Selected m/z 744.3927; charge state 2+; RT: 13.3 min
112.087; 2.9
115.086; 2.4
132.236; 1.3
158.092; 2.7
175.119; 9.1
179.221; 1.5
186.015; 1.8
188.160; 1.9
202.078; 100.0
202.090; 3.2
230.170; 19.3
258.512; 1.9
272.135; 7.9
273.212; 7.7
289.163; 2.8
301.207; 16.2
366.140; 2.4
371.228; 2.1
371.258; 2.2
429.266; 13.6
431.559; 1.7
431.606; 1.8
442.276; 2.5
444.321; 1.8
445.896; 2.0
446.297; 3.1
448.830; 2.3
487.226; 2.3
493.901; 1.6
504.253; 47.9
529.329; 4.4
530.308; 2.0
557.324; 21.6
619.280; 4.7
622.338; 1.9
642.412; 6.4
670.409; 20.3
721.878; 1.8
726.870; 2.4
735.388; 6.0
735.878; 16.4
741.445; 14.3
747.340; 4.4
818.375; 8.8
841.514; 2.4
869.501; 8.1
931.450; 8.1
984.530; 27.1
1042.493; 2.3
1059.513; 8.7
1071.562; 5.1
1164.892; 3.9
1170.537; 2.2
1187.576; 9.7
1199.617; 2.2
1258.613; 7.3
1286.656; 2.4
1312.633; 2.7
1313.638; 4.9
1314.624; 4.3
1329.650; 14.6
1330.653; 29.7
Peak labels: y1+ = 175.119, y2+ = 289.163, y4+ = 504.253, y5+ = 619.280, y6+ = 747.340, y7+ = 818.375, y8+ = 931.450, y9+ = 1059.513, y10+ = 1187.576, b1+ = 301.207, b2+ = 429.266, b3+ = 557.324, b4+ = 670.409, b5+ = 741.445, b6+ = 869.501, b7+ = 984.530, b8+ = 1071.562, b9+ = 1199.617, y1-NH3+ = 158.092, y2-NH3+ = 272.135, y4-NH3+ = 487.226, y9-NH3+ = 1042.493, a1+ = 273.212, a3+ = 529.329, a4+ = 642.412, a6+ = 841.514, p-H2O++ = 735.388, p-NH3++ = 735.878, immonium R-NH3 = 112.087, cleaved tag = 230.170
Match: (tmt)-AQQIAQN(deam)SQNR
Confidence: 0.99
PTMs: a TMT 6/10/11-plex tag on the N-terminus and deamidation on N7 | Mass error: +1.2 ppm | Share of listed intensity explained: 59% | Bond coverage: 10 of 10 | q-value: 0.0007 | Neutral mass: 1486.771 Da | Order taken from the database: none

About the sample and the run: The specimen is from Chryseobacterium sp. P567. Conditions of this sample: strain: WX1; material: cells; time: 24 h; medium: doxycycline degradation medium. Digest: trypsin. The fragmentation method was HCD, and the measurements were made on Orbitrap Exploris 480.